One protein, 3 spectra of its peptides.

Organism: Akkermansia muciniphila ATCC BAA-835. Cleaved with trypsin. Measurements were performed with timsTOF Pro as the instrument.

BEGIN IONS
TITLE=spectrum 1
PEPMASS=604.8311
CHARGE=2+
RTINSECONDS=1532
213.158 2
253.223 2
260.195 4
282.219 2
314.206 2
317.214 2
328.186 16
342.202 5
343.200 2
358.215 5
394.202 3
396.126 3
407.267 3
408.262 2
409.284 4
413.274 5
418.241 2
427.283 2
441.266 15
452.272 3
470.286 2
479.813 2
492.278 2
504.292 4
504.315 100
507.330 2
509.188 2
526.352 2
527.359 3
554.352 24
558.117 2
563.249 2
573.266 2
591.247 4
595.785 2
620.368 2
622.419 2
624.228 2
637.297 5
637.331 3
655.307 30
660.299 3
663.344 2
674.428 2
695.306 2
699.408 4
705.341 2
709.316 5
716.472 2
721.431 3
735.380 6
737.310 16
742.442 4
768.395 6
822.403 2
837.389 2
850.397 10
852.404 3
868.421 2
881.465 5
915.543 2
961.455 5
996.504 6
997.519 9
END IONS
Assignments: 260.195 y2 +LK; 407.267 y3 +F; 504.315 y4 +P; 655.307 y5 +C(triox); 768.395 y6 +I; 881.465 y7 +L; 996.504 y8 +D; 213.158 b2 +VI; 328.186 b3 +D; 441.266 b4 +L; 554.352 b5 +I; 705.341 b6 +C(triox); 413.274 a4; 526.352 a5; 342.202 IDL internal
Call: VIDLIC(triox)PFLK
Certainty: 0.90

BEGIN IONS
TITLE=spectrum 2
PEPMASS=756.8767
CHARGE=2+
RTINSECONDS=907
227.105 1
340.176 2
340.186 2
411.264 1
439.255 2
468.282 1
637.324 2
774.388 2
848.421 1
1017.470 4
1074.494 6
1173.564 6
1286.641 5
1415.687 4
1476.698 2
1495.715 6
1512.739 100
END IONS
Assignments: 637.324 y5; 774.388 y6 +H; 1017.470 y8 +NE; 1074.494 y9 +G; 1173.564 y10 +V; 1286.641 y11 +I; 1415.687 y12 +E; 227.105 b2 +PE; 340.186 b3 +I; 439.255 b4 +V; 1512.739 parent
Call: PEIVGNEHYEVAR
Certainty: 0.99

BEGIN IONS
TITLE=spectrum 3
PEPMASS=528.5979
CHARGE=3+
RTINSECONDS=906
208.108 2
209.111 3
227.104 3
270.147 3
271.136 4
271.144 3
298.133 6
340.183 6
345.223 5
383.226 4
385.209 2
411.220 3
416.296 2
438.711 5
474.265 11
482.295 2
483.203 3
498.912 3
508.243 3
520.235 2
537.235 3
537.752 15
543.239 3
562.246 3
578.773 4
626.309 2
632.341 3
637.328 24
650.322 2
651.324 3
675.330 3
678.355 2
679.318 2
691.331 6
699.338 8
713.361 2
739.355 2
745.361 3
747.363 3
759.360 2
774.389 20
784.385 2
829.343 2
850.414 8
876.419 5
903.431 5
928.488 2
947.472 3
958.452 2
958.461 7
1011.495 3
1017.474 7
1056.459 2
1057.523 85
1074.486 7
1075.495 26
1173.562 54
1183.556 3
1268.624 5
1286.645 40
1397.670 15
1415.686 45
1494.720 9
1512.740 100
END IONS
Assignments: 345.223 y3 +VAR; 474.265 y4 +E; 637.328 y5 +Y; 774.389 y6 +H; 903.431 y7 +E; 1017.474 y8 +N; 1074.486 y9 +G; 537.752 y9 2+; 1173.562 y10 +V; 1286.645 y11 +I; 1415.686 y12 +E; 1512.740 y13 +P; 411.220 b4; 578.773 y10-NH3 2+; 1268.624 y11-H2O; 1397.670 y12-H2O; 699.338 y12-H2O 2+; 1494.720 y13-H2O; 270.147 a3; 383.226 a4; 227.104 PE internal; 340.183 PEI internal
Call: APEIVGNEHYEVAR
Certainty: 0.99

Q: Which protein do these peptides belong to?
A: ATP synthase subunit beta (atpD, B2UNX4).

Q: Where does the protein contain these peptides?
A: VIDLICPFLK (140-149), APEIVGNEHYEVAR (361-374), PEIVGNEHYEVAR (362-374).

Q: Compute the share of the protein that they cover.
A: Coverage = 24/473 residues = 5%.